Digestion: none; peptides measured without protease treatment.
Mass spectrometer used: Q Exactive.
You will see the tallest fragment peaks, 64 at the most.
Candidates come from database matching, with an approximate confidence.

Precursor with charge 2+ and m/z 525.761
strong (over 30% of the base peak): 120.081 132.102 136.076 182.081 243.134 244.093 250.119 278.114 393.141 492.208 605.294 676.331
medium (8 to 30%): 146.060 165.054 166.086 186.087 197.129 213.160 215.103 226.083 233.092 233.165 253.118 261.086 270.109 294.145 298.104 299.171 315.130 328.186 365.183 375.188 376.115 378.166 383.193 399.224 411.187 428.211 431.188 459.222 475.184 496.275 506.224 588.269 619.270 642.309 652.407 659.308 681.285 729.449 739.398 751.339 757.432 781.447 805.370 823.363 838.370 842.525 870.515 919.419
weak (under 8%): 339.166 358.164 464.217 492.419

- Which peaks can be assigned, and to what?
  132.10 y1, 136.08 immonium Y, 186.09 int(AN), 213.16 int(VL), 215.10 int(DV), 226.08 int(NE-H2O), 243.13 y2-H2O, 244.09 int(NE), 250.12 a2, 261.09 b2-NH3, 278.11 b2, 299.17 int(LAN), 315.13 int(ANE), 328.19 int(DVL), 358.16 y3-NH3, 375.19 y3, 376.12 b3-NH3, 378.17 int(YDV), 393.14 b3, 399.22 int(DVLA), 428.21 y4-H2O, 464.22 a4, 475.18 b4-NH3, 492.21 b4, 588.27 b5-NH3, 605.29 b5, 659.31 b6-NH3, 676.33 b6, 919.42 b8

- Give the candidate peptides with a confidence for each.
  - NYDVLANEI	firm, 99%

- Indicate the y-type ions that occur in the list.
  y1 and y3.

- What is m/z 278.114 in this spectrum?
  m/z 278.114 is labelled b2, which refers to the first 2 residues (NY), charge 1+.

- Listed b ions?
  b2, b3, b4, b5, b6 and b8.

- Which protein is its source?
  N-alpha-acetyltransferase 16, NatA auxiliary subunit (NAA16, Q6N069), residues 856 to 864.